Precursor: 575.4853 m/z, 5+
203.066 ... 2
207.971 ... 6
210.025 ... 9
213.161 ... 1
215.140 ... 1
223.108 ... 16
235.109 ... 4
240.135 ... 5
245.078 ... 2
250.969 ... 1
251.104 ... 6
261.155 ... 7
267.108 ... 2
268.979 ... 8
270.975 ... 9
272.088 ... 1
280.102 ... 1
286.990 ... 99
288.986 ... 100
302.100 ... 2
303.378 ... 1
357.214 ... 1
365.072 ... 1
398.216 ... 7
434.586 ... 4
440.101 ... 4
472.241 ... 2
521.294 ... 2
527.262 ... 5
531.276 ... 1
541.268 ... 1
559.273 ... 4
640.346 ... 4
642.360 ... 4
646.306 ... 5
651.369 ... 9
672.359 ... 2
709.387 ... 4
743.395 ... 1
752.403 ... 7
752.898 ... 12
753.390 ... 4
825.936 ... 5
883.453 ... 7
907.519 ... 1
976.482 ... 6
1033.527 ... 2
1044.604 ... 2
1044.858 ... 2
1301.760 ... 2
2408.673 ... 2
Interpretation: YSSDEKVLGEDFSDTRLYKIEHNK (prob. 90%)
Modifications: none
Molecular formula: C126H193N33O44
Mass error: +0.8 ppm
Share of listed intensity explained: 27%
Backbone bonds with an ion: 11 of 23
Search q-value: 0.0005
Measured neutral mass: 2872.390 Da
Residues whose order the peaks leave open: Y1-S2, S3-L8, G9-E10, S13-D14, T15-R16, L17-K19, N23-K24
Annotation:
- y(2), 261.155
- y(3), 398.216
- y(4), 527.262
- y(5), 640.346
- y(8), 1044.604
- y(10)²⁺, 651.369
- y(10)³⁺, 434.586
- y(12)²⁺, 752.403
- y(13)²⁺, 825.936
- y(14)²⁺, 883.453
- y(16)²⁺, 976.482
- b(2), 251.104
- y(10)-H2O²⁺, 642.360
- y(12)-H2O²⁺, 743.395
- a(2), 223.108
- int. GED, 302.100
- int. EKV, 357.214
- int. DEKV, 472.241
- y(12)²⁺ iso1, 752.898

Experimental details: Protease for the digest: trypsin. Which instrument and fragmentation? Q Exactive HF and HCD.